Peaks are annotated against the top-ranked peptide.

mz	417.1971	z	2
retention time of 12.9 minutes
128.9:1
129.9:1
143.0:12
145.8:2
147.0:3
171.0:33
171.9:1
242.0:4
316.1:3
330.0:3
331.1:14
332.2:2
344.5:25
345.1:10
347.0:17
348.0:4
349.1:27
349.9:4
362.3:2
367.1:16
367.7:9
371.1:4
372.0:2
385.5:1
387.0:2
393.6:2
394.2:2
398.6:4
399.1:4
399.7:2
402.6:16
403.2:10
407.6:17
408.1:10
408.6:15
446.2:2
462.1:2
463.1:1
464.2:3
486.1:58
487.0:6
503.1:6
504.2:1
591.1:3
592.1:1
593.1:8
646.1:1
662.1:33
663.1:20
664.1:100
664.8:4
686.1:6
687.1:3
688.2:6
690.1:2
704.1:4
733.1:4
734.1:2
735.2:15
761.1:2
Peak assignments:
147.0,y1 +K
347.0,y3 +AE
591.1,y5 +ED
408.1,precursor-H2O²⁺
592.1,y5 13C
Candidate sequences:
- EIEDAEK (55%)
Precursor neutral mass: 832.380 Da

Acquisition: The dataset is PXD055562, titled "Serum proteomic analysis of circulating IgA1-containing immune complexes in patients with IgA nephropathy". The sample under study is from Homo sapiens. The enzyme used for digestion was trypsin. Instrument = LTQ Orbitrap Velos. MS2 resolution: low (0.5 m/z tolerance).